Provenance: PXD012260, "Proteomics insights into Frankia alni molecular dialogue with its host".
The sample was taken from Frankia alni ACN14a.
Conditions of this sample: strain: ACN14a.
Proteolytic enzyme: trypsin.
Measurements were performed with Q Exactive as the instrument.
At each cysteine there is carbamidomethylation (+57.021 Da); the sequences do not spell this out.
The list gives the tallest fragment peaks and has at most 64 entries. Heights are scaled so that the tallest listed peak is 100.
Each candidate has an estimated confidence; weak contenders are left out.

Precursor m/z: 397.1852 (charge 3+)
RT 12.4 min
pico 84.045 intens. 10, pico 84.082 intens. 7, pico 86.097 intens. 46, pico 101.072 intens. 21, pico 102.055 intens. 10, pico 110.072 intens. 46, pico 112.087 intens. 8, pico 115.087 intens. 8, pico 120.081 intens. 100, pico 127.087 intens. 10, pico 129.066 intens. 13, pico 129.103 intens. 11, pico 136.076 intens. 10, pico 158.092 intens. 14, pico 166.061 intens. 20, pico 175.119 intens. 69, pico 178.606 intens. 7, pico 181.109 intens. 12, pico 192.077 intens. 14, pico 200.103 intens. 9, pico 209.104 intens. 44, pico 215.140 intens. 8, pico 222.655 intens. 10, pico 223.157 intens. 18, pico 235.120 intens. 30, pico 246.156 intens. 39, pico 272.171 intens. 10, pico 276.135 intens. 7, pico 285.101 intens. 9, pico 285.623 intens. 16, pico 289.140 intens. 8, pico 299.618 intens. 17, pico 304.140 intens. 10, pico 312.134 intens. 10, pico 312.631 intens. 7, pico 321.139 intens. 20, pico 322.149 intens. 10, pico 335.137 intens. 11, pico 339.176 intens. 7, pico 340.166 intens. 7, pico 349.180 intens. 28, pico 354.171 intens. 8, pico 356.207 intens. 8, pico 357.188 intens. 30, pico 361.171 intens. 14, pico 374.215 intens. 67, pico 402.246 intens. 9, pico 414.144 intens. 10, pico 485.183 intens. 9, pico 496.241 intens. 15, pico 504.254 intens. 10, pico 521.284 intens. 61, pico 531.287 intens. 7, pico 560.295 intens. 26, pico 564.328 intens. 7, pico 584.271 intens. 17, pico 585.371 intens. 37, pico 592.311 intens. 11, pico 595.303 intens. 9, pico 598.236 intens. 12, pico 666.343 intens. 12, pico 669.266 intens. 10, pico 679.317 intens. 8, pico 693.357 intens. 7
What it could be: {"SPHM[Oxidation]EAFQAR": "99%"}
Error: -0.7 ppm; Matched intensity: 53%; Bonds covered: 6 of 9; Observed mass: 1188.534 Da; Stretches of unproven order: S1-H3, M4-E5
Peak annotations:
120.08: imm F
175.12: y1
374.22: y3
521.28: y4
110.07: imm H
246.16: y2
357.19: y3-NH3
235.12: PH internal
101.07: imm Q
299.62: b5++
158.09: y1-NH3
335.14: b6++
84.05: imm E-H2O
414.14: HM[Oxidation]E internal
102.06: imm E
322.15: b3
304.14: b3-H2O
504.25: y4-NH3
669.27: b6
485.18: HM[Oxidation]EA internal
285.10: HM[Oxidation] internal
200.10: QA internal
112.09: imm R-NH3
356.21: y3-H2O
276.14: FQ internal